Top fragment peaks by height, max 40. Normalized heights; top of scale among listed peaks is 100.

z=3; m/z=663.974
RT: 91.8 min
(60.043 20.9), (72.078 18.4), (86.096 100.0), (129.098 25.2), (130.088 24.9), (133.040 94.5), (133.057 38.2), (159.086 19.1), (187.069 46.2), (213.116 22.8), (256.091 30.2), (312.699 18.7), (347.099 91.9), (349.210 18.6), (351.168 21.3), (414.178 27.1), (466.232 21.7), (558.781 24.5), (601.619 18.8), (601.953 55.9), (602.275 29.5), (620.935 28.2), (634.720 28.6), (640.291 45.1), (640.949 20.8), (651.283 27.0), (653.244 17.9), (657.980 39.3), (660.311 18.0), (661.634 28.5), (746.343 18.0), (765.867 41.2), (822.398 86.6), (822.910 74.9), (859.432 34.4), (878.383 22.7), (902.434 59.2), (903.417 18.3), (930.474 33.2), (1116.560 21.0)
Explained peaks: {"immonium L/I": 86.10, "y1-NH3": 130.09, "b2": 187.07, "b3": 347.10, "y3": 349.21, "y9^2": 558.78, "y15^3": 601.95, "y16^3": 640.29, "precursor-H2O^3": 657.98, "y6": 746.34, "y13^2": 765.87, "y14^2": 822.40, "y7": 859.43, "y15^2": 902.43, "y8": 930.47, "y9": 1116.56}
Proposed sequence: ADC[+57.0215]LDDLAWAIMHETTK
Match confidence: 99%
Not ruled out: none in contention
Formula: C85H132N22O29S2; Calculated mass: 1988.8972 Da; Matched intensity: 52%; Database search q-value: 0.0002; Precursor neutral mass: 1988.900 Da

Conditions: Species of origin: Morus alba. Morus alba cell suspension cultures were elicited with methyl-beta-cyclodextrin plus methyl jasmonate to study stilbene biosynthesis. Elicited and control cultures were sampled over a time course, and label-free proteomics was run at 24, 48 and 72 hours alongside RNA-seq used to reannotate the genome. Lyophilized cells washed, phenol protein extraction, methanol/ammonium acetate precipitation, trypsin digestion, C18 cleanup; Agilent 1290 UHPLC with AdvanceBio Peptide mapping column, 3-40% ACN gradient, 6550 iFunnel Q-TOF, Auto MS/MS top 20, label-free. Recorded for this sample: material: suspension culture cells; extract: total protein, phenol extraction, tryptic digest; time: 48 h. The enzyme used for digestion was trypsin. Mass spectrometer: 6550 iFunnel Q-TOF LC/MS. Fragmentation method: CID.